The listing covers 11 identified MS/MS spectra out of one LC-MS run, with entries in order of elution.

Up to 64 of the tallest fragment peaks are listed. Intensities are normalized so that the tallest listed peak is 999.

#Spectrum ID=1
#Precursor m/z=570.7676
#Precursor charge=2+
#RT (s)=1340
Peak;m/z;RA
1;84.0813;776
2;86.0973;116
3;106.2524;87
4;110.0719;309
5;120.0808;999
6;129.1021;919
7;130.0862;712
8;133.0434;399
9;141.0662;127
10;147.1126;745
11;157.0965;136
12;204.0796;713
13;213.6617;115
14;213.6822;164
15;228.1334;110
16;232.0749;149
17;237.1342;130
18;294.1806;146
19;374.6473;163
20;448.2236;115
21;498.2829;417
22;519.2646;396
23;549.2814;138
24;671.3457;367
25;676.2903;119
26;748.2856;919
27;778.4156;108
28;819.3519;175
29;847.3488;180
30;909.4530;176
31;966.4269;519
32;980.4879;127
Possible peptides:
1. C[Carbamidomethyl]AMNRDVFK (0.99)
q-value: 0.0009
Peak annotations: 84.0813 immonium K-NH3, 120.0808 immonium F, 129.1021 y1-H2O, 130.0862 y1-NH3, 133.0434 a1, 147.1126 y1, 204.0796 a2, 232.0749 b2, 294.1806 y2, 374.6473 b6²⁺, 748.2856 b6, 778.4156 y6, 847.3488 b7, 909.4530 y7, 980.4879 y8

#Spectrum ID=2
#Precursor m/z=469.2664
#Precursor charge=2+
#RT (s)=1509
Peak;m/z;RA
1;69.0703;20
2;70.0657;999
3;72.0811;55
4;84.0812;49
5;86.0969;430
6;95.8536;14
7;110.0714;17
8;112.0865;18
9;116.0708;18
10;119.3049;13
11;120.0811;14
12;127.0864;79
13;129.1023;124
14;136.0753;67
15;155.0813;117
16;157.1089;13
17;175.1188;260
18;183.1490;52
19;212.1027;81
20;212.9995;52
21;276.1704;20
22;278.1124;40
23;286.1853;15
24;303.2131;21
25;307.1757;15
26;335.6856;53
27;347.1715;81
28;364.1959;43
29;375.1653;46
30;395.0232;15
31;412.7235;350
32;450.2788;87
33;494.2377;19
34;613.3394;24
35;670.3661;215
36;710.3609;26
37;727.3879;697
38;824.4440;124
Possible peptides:
1. IPGGYFKR (0.99)
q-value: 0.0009
Peak annotations: 70.0657 immonium P, 84.0812 immonium K-NH3, 86.0969 immonium L/I, 112.0865 immonium R-NH3, 120.0811 immonium F, 127.0864 internal-PG-CO, 136.0753 immonium Y, 155.0813 internal-PG, 157.1089 y1-H2O, 175.1188 y1, 183.1490 a2, 212.1027 internal-PGG, 276.1704 internal-FK, 278.1124 internal-GGY, 286.1853 y2-NH3, 303.2131 y2, 307.1757 y4²⁺, 335.6856 y5²⁺, 364.1959 y6²⁺, 375.1653 internal-PGGY, 412.7235 y7²⁺, 450.2788 y3, 613.3394 y4, 670.3661 y5, 710.3609 y6-NH3, 727.3879 y6, 824.4440 y7

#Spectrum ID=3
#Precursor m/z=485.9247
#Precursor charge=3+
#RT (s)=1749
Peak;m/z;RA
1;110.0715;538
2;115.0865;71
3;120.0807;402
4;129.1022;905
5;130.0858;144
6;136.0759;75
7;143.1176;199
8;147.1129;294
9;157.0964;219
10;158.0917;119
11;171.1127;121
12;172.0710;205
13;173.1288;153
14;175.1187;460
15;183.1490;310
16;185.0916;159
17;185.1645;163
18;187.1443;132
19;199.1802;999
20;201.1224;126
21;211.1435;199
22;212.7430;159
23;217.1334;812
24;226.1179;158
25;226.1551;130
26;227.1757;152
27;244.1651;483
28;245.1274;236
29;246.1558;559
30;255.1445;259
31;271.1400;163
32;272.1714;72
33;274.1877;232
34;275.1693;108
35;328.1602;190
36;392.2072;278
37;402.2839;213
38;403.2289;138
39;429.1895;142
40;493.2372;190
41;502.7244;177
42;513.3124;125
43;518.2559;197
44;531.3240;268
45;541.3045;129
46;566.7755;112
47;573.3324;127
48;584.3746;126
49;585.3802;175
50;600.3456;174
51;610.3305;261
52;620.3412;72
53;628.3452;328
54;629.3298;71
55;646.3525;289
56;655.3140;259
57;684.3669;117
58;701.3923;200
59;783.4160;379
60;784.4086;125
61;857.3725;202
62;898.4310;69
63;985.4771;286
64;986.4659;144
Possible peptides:
1. ILPFSDHDEVRK (0.99)
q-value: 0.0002
Peak annotations: 110.0715 immonium H, 120.0807 immonium F, 129.1022 y1-H2O, 130.0858 y1-NH3, 147.1129 y1, 199.1802 a2, 227.1757 b2, 392.2072 y6²⁺, 402.2839 y3, 493.2372 y8²⁺, 513.3124 y4-H2O, 531.3240 y4, 566.7755 y9²⁺, 628.3452 y5-H2O, 629.3298 y5-NH3, 646.3525 y5, 783.4160 y6, 898.4310 y7, 985.4771 y8

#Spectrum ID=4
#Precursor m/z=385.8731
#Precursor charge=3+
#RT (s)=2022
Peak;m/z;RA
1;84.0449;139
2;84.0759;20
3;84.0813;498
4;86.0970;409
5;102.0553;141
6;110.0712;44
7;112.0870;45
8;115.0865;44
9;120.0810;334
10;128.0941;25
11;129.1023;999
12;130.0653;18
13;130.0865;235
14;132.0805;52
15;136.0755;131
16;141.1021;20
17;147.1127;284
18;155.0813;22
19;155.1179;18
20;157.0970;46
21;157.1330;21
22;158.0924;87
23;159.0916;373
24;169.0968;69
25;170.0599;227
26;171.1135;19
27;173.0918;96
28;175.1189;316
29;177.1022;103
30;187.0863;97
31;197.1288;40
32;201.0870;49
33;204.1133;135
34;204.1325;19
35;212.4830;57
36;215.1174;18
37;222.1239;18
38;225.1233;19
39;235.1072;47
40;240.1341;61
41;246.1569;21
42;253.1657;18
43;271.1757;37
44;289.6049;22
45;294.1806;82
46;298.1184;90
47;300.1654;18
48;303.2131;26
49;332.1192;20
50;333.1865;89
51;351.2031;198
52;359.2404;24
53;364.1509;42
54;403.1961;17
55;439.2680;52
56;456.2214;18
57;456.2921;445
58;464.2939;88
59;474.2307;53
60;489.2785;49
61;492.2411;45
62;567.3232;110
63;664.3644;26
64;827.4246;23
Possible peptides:
1. AEKYAELGFK (0.99)
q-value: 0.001
Peak annotations: 84.0449 immonium E-H2O, 84.0813 immonium K-NH3, 86.0970 immonium L/I, 102.0553 immonium E, 120.0810 immonium F, 129.1023 y1-H2O, 130.0865 y1-NH3, 136.0755 immonium Y, 147.1127 y1, 173.0918 a2, 201.0870 b2, 294.1806 y2, 351.2031 y3, 364.1509 internal-YAE, 474.2307 b4-H2O, 492.2411 b4, 664.3644 y6, 827.4246 y7

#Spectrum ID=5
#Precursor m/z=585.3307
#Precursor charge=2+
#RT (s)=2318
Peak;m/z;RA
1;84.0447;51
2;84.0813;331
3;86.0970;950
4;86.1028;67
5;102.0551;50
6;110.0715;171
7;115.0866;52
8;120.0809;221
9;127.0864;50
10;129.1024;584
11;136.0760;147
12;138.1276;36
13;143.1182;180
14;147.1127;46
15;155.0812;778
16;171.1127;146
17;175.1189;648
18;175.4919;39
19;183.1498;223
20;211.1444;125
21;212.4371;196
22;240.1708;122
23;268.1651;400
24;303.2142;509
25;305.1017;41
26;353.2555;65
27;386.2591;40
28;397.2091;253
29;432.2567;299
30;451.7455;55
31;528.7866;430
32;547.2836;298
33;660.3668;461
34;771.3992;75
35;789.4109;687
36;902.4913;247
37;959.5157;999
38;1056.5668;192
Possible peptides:
1. LPGIEIDEKR (0.99)
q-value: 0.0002
Peak annotations: 84.0447 immonium E-H2O, 84.0813 immonium K-NH3, 86.0970 immonium L/I, 102.0551 immonium E, 127.0864 internal-PG-CO, 143.1182 internal-GI-CO, 155.0812 internal-PG, 171.1127 internal-GI, 175.1189 y1, 183.1498 a2, 211.1444 b2, 240.1708 a3, 268.1651 b3, 303.2142 y2, 397.2091 internal-PGIE, 432.2567 y3, 528.7866 y9²⁺, 547.2836 y4, 660.3668 y5, 771.3992 y6-H2O, 789.4109 y6, 902.4913 y7, 959.5157 y8, 1056.5668 y9

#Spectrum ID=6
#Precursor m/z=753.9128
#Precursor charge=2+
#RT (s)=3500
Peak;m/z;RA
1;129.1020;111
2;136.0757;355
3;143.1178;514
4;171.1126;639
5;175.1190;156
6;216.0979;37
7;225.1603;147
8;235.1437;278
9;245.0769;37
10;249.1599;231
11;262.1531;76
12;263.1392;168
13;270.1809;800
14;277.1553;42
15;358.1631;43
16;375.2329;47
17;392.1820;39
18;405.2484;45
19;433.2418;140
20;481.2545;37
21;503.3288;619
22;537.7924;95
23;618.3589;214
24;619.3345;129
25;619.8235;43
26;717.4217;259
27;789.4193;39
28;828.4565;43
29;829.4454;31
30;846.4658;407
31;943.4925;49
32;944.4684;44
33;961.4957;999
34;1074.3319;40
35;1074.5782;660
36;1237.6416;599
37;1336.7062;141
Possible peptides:
1. GIVYIDEVDKISR (0.99)
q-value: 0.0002
Peak annotations: 136.0757 immonium Y, 143.1178 a2, 171.1126 b2, 175.1190 y1, 235.1437 internal-VY-CO, 245.0769 internal-DE, 249.1599 internal-YI-CO, 262.1531 y2, 263.1392 internal-VY, 270.1809 b3, 277.1553 internal-YI, 358.1631 internal-IDE, 375.2329 y3, 392.1820 internal-YID, 405.2484 a4, 433.2418 b4, 481.2545 y8²⁺, 503.3288 y4, 537.7924 y9²⁺, 618.3589 y5, 717.4217 y6, 828.4565 y7-H2O, 829.4454 y7-NH3, 846.4658 y7, 943.4925 y8-H2O, 944.4684 y8-NH3, 961.4957 y8, 1074.5782 y9, 1237.6416 y10, 1336.7062 y11

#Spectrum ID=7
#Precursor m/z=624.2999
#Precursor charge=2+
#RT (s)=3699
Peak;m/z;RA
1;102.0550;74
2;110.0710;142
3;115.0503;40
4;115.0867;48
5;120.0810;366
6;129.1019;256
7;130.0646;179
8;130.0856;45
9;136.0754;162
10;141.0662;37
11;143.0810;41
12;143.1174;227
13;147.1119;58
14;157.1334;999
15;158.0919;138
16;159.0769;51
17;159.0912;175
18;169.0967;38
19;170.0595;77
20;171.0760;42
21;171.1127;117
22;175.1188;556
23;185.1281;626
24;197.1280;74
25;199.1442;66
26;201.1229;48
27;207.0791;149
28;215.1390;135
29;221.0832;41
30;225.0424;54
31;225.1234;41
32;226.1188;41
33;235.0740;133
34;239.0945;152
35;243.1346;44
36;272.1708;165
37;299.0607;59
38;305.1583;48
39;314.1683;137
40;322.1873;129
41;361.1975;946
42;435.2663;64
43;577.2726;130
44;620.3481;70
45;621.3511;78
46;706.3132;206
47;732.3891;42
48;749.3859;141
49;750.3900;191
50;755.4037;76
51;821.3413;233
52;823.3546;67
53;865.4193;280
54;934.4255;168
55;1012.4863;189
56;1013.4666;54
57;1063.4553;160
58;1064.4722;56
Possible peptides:
1. AIELDETDWR (0.99)
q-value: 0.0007
Peak annotations: 102.0550 immonium E, 157.1334 a2, 158.0919 y1-NH3, 159.0912 immonium W, 175.1188 y1, 185.1281 b2, 215.1390 internal-IE-CO, 225.1234 internal-IE-H2O, 243.1346 internal-IE, 314.1683 b3, 361.1975 y2, 577.2726 y4, 706.3132 y5, 821.3413 y6, 934.4255 y7

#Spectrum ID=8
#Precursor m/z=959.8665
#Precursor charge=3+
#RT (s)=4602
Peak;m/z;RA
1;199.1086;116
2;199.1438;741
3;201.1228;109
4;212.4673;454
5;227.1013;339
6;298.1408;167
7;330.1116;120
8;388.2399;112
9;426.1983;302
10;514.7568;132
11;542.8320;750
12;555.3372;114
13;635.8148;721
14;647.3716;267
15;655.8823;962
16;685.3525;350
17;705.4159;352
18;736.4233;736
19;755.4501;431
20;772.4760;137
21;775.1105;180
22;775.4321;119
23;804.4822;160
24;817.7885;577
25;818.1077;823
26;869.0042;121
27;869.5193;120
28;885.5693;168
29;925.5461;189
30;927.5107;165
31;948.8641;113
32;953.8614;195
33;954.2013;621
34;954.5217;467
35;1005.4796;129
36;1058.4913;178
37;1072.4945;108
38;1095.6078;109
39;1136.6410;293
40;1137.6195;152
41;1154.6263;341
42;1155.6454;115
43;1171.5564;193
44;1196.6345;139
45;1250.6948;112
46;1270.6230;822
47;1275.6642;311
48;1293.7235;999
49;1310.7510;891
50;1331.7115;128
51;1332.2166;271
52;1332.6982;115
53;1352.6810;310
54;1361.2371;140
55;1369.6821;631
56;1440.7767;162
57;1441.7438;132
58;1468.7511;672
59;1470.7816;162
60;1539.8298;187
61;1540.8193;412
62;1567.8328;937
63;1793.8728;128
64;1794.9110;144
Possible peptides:
1. VVLDEDSNRIEVVVPEAQLSLAIGRR (0.90)
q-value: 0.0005
Peak annotations: 199.1086 internal-PE-CO, 199.1438 b2, 201.1228 internal-LS, 227.1013 internal-PE, 298.1408 internal-PEA, 388.2399 y3, 426.1983 internal-PEAQ, 514.7568 b9²⁺, 542.8320 y10²⁺, 555.3372 y5-NH3, 635.8148 b11²⁺, 647.3716 y12-NH3²⁺, 655.8823 y12²⁺, 685.3525 b12²⁺, 705.4159 y13²⁺, 755.4501 y7-NH3, 772.4760 y7, 804.4822 y15²⁺, 869.0042 y16²⁺, 885.5693 y8, 925.5461 y17²⁺, 953.8614 precursor-H2O³⁺, 954.2013 precursor-NH3³⁺, 1095.6078 y20-NH3²⁺, 1270.6230 b11, 1293.7235 y12-NH3, 1310.7510 y12, 1331.7115 y24-NH3²⁺, 1332.2166 y24-NH3²⁺+i, 1352.6810 b12-NH3, 1369.6821 b12, 1440.7767 a13, 1468.7511 b13, 1539.8298 a14, 1567.8328 b14

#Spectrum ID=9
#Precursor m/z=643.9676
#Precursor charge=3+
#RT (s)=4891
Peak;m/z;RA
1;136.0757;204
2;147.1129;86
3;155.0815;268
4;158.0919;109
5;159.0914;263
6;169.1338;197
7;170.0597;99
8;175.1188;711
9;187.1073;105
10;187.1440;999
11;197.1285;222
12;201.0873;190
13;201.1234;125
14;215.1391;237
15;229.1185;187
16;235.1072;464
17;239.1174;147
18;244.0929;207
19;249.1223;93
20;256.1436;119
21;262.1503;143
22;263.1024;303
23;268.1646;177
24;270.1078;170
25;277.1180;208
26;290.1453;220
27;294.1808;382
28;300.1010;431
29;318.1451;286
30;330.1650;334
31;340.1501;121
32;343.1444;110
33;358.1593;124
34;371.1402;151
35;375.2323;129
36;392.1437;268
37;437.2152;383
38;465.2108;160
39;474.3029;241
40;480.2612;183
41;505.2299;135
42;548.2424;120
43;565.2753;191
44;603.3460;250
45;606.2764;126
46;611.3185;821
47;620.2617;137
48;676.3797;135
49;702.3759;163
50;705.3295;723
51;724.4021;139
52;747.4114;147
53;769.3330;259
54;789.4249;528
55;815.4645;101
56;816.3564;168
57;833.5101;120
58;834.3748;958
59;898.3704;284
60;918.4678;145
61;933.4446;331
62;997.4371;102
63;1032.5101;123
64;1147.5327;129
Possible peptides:
1. TLDFELDVVEGM[Oxidation]QFDR (0.99)
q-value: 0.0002
Peak annotations: 158.0919 y1-NH3, 175.1188 y1, 187.1440 a2, 197.1285 b2-H2O, 215.1391 b2, 290.1453 y2, 330.1650 b3, 340.1501 internal-ELD-H2O, 358.1593 internal-ELD, 392.1437 internal-DFE, 437.2152 y3, 505.2299 internal-LDFE, 548.2424 y4-NH3, 565.2753 y4, 606.2764 b5, 705.3295 y6-CH4SO, 769.3330 y6, 834.3748 b7, 898.3704 y7, 933.4446 b8, 997.4371 y8, 1032.5101 b9, 1147.5327 y10-CH4SO

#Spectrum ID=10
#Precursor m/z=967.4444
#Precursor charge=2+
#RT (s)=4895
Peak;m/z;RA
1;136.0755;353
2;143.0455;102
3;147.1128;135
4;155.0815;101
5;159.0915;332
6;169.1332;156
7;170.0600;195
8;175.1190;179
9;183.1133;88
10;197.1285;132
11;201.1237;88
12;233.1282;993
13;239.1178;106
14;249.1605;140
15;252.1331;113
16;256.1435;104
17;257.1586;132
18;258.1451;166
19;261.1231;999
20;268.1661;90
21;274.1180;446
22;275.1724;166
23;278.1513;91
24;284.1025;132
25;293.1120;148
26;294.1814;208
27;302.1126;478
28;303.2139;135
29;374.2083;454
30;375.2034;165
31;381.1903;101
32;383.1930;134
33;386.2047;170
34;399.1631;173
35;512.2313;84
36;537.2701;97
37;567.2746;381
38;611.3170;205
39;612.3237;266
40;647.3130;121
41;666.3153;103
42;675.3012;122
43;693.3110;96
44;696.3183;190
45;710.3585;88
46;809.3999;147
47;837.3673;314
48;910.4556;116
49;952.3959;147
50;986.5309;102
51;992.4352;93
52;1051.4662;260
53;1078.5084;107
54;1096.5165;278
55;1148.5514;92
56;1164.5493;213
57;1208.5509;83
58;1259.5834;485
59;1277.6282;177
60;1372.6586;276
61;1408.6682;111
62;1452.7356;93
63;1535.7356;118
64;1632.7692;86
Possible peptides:
1. DWPYLYEGTLEYEQK (0.99)
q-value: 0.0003
Peak annotations: 136.0755 immonium Y, 147.1128 y1, 159.0915 immonium W, 257.1586 y2-H2O, 258.1451 y2-NH3, 274.1180 a2, 275.1724 y2, 284.1025 b2-H2O, 302.1126 b2, 374.2083 internal-PYL, 386.2047 y3-H2O, 399.1631 b3, 537.2701 internal-PYLY, 567.2746 y4, 647.3130 a5, 666.3153 internal-PYLYE, 675.3012 b5, 696.3183 y5, 809.3999 y6, 910.4556 y7, 1078.5084 y9-H2O, 1096.5165 y9, 1259.5834 y10, 1372.6586 y11, 1535.7356 y12, 1632.7692 y13

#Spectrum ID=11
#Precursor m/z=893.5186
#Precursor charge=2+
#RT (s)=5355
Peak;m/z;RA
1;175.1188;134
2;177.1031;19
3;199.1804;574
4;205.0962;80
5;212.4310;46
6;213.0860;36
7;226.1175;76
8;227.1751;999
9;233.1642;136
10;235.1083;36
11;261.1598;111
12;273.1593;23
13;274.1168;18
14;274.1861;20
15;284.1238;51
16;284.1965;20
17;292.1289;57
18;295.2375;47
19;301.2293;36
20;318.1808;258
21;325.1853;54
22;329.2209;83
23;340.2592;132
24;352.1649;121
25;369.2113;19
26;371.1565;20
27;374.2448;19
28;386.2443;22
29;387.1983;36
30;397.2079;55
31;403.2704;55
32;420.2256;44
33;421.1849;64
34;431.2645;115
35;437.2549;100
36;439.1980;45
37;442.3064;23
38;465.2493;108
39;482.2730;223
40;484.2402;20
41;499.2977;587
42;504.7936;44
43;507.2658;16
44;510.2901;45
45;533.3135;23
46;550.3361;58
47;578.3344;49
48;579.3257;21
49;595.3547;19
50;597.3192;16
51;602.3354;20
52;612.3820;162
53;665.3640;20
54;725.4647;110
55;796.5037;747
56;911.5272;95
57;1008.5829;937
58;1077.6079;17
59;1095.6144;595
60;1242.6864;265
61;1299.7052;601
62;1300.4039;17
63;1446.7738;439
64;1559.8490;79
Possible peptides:
1. ILIFGFSPDALVPQIR (0.99)
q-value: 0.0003
Peak annotations: 175.1188 y1, 177.1031 internal-FG-CO, 199.1804 a2, 205.0962 internal-FG, 213.0860 internal-PD, 226.1175 internal-PQ, 227.1751 b2, 233.1642 internal-IF-CO, 235.1083 internal-FS, 261.1598 internal-IF, 274.1168 internal-GFS-H2O, 284.1238 internal-PDA, 284.1965 internal-ALV, 292.1289 internal-GFS, 318.1808 internal-IFG, 325.1853 internal-VPQ, 340.2592 b3, 352.1649 internal-FGF, 371.1565 internal-SPDA, 374.2448 internal-LIF, 397.2079 internal-PDAL, 431.2645 internal-LIFG, 439.1980 internal-FGFS, 465.2493 internal-IFGF, 504.7936 y9²⁺, 595.3547 y5-NH3, 612.3820 y5, 725.4647 y6, 796.5037 y7, 911.5272 y8, 1008.5829 y9, 1077.6079 y10-H2O, 1095.6144 y10, 1242.6864 y11, 1299.7052 y12, 1446.7738 y13, 1559.8490 y14

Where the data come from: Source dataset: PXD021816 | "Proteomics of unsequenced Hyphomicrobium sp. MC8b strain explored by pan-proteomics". The biological source of the sample is Hyphomicrobium sp. MC8b. Sample conditions: strain: MC8b; material: cells; medium: mineral minimal medium; time: exponential phase; genome: PRJEB40967. Proteolysis was carried out with trypsin. Instrument of acquisition: Q Exactive HF.